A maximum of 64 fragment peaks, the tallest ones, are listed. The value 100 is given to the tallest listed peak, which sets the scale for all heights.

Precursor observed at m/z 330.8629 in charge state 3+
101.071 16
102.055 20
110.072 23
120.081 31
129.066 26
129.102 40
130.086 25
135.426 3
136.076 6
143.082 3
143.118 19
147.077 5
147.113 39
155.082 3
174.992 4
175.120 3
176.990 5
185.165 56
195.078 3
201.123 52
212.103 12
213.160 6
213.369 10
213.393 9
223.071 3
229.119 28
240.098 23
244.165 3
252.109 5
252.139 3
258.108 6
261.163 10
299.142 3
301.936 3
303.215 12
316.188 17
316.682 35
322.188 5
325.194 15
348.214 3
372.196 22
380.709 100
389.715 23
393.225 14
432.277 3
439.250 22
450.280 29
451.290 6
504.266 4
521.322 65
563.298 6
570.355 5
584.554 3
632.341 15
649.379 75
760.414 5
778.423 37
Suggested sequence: LVEQAFRK
Confidence in the match: firm, 99%
Could also be: none close
Molecular formula: C45H75N13O12 | Precursor mass error: +1.1 ppm | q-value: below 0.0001 | Precursor neutral mass: 989.567 Da
Peak annotations: y1 +K (147.113); y2 +R (303.215); y3 +F (450.280); y4 +A (521.322); y4++ (261.163); y5 +Q (649.379); y5++ (325.194); y6 +E (778.423); y6++ (389.715); y7++ +V (439.250); b2 +LV (213.160); y1-H2O (129.102); y1-NH3 (130.086); y5-NH3++ (316.682); y6-H2O (760.414); y6-H2O++ (380.709); a2 (185.165); VE-CO internal (201.123); VE internal (229.119); EQ-H2O internal (240.098); EQ internal (258.108); imm Q (101.071); imm E (102.055); imm F (120.081)

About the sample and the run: The sample under study is from Mus musculus. The sample: strain: C57BL/10J; extract: SDS lysate, MED FASP LysC and trypsin digest. Protease: trypsin. Fragment spectra were generated by HCD and measured on Q Exactive HF.